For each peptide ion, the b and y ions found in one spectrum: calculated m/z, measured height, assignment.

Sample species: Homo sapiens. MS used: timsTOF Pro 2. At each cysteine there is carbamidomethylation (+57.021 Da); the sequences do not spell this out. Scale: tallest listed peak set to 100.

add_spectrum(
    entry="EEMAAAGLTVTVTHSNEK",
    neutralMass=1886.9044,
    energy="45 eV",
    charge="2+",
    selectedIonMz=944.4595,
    masses=[390.1983,461.1701,532.2072,603.2443,660.2657,715.3369,915.4531,1014.5214],
    heights=[47,38,100,35,42,55,72,17],
    label=["y(3)","b(4)","b(5)","b(6)","b(7)","y(6)","y(8)","y(9)"]
)

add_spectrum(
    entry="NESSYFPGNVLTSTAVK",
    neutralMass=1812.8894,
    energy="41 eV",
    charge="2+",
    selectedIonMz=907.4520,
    masses=[244.0928,418.1569,505.2980,581.2202,606.3457,719.4298,728.2886,818.4982,989.5626,1086.6154,1233.6837],
    heights=[100,51,58,32,74,25,36,61,12,63,25],
    label=["b(2)","b(4)","y(5)","b(5)","y(6)","y(7)","b(6)","y(8)","y(10)","y(11)","y(12)"]
)

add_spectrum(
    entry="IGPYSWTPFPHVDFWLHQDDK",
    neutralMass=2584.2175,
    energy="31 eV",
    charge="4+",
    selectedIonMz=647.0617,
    masses=[262.1397,321.6457,471.2274,505.2253,544.7616,642.2842,642.3140,651.8093,720.3387,755.3682,768.8651,805.3879,822.8959,842.3994,890.9257,915.9355,941.4476,941.4496,1078.0052],
    heights=[85,77,63,33,33,88,54,34,59,49,83,12,55,27,100,71,27,20,59],
    label=["y(2)","y(5)^2","y(7)^2","y(4)","y(8)^2","y(5)","b(11)^2","y(10)^2","y(11)^2","y(6)","y(12)^2","b(7)","b(14)^2","y(13)^2","y(14)^2","b(15)^2","y(7)","y(15)^2","y(17)^2"]
)

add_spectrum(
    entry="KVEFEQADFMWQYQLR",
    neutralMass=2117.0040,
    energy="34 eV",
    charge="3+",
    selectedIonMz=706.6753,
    masses=[416.2616,447.2350,579.3250,633.3243,706.3212,707.3835,893.4628,915.9114,947.4469],
    heights=[47,89,20,62,100,73,89,18,60],
    label=["y(3)","y(6)^2","y(4)","b(5)","b(11)^2","y(5)","y(6)","b(14)^2","b(8)"]
)

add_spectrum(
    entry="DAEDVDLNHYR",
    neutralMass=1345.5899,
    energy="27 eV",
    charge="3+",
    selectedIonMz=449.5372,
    masses=[238.1242,338.1823,351.6877,409.2012,431.1409,458.7354,475.2412,516.2489,580.7702,589.2841,616.2888,702.3682,817.3951,916.4636],
    heights=[18,50,37,100,26,52,18,41,36,61,28,31,64,7],
    label=["y(3)^2","y(2)","y(5)^2","y(6)^2","b(4)","y(7)^2","y(3)","y(8)^2","y(9)^2","y(4)","y(10)^2","y(5)","y(6)","y(7)"]
)

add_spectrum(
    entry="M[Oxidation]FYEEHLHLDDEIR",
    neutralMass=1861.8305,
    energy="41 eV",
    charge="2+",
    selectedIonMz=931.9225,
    masses=[288.2030,295.1111,417.2456,458.1744,532.2725,587.2170,716.2596,760.3835,897.4424,966.4026,1276.6281,1446.5995],
    heights=[100,45,80,55,100,57,23,77,61,55,23,23],
    label=["y(2)","b(2)","y(3)","b(3)","y(4)","b(4)","b(5)","y(6)","y(7)","b(7)","y(10)","b(11)"]
)

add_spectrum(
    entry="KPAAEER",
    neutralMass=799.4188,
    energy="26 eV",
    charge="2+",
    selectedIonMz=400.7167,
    masses=[304.1616,368.2292,433.2041,504.2412,575.2784,672.3311],
    heights=[47,64,10,36,72,100],
    label=["y(2)","b(4)","y(3)","y(4)","y(5)","y(6)"]
)

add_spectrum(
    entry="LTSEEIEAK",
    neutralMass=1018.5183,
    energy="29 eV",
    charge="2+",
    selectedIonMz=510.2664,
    masses=[218.1499,347.1925,431.2137,460.2766,560.2562,589.3192,673.3403,718.3618,805.3938,906.4415],
    heights=[78,100,63,57,70,37,20,62,55,72],
    label=["y(2)","y(3)","b(4)","y(4)","b(5)","y(5)","b(6)","y(6)","y(7)","y(8)"]
)

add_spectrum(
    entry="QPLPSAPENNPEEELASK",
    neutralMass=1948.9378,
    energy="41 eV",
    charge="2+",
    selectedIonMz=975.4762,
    masses=[305.1819,339.2027,547.3086,594.3246,676.3512,902.4465,1016.4895,1259.5750,1356.6278,1611.7496],
    heights=[70,100,38,62,37,18,38,17,43,35],
    label=["y(3)","b(3)","y(5)","b(6)","y(6)","y(8)","y(9)","y(11)","y(12)","y(15)"]
)